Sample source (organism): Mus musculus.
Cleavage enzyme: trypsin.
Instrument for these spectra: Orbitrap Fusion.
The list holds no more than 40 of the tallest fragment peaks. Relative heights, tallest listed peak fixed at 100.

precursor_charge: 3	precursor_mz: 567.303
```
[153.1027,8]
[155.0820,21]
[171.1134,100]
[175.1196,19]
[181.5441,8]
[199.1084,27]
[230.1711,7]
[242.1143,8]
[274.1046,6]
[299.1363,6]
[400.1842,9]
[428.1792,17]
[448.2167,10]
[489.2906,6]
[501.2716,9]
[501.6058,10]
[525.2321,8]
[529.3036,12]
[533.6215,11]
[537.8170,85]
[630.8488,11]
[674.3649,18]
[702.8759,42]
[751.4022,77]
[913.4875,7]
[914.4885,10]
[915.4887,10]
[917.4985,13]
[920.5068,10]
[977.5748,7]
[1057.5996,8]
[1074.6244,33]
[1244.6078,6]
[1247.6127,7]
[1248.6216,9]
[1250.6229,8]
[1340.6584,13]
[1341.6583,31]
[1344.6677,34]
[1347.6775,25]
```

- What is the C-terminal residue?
  Arginine, i.e. R.

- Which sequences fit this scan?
  TPPGSGEPPK[TMTpro]SGER
Certainty: 99%

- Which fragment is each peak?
  155.0820,internal-PG
171.1134,a2
175.1196,y1
199.1084,b2
242.1143,internal-PGS
274.1046,internal-SGE
299.1363,internal-PGSG
428.1792,internal-PGSGE
448.2167,y4
489.2906,y6++
501.2716,y12+++
501.6058,y12+++ isotope
525.2321,internal-PPGSGE
529.3036,y7-NH3++
533.6215,y13+++
537.8170,y7++
630.8488,y9++
674.3649,y10++
702.8759,y11++
751.4022,y12++
977.5748,y6
1057.5996,y7-NH3
1074.6244,y7